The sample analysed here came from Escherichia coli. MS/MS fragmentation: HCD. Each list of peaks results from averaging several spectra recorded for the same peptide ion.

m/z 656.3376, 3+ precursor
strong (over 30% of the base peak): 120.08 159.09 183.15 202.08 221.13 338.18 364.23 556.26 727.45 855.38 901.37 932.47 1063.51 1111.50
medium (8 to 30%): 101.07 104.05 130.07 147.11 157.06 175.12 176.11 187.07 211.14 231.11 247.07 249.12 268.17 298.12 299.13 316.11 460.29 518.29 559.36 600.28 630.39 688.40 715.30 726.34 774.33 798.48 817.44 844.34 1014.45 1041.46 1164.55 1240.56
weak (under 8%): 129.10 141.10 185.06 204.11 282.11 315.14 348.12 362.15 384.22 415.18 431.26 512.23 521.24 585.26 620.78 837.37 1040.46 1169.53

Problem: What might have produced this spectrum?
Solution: TGETHTVEWQAPAVAITR
ID confidence: 99%

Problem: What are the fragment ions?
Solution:
101.07  Imm-Q
159.09  Imm-W
175.12  y1
268.17  int. PAV
338.18  int. HTV
364.23  y7++
460.29  y4
512.23  b9-H2O++
521.24  b9++
559.36  y5
585.26  b10++
620.78  b11++
630.39  y6
726.34  b7
727.45  y7
798.48  y8
837.37  b8-H2O
855.38  b8
1041.46  b9
1169.53  b10
1240.56  b11

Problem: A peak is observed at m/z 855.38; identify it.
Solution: m/z 855.38 is identified as b8, representing the first 8 residues (TGETHTVE), charge 1+.

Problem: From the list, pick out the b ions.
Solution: b7, b8, b9, b10 and b11.